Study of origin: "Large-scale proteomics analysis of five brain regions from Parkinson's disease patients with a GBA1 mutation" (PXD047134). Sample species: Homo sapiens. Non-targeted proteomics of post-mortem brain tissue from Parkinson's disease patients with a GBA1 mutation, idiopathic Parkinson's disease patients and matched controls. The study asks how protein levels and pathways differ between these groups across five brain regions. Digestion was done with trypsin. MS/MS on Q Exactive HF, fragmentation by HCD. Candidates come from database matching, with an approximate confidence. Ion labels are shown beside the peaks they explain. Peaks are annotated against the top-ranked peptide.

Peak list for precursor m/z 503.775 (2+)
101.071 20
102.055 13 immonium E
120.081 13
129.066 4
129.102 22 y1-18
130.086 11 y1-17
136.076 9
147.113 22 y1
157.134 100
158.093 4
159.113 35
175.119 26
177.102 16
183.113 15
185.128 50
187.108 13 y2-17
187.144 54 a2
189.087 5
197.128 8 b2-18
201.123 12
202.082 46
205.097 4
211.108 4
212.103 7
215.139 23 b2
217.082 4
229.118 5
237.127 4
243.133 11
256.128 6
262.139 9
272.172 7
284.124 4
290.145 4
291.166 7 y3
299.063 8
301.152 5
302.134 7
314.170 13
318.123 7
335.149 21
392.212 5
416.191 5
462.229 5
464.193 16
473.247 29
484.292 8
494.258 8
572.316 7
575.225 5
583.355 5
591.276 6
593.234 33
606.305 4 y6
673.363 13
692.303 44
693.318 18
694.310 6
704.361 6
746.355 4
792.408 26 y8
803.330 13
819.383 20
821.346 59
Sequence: TIVSSEVSGK
ID confidence: 0.90
Other contenders: none found
Mods: none
Calculated monoisotopic mass: 1005.5342 Da
Intensity explained: 20%
Backbone bonds with an ion: 4 of 9
Neutral mass: 1005.535 Da
Order taken from the database: T1-I2, V3-S4, S5-V7, S8-G9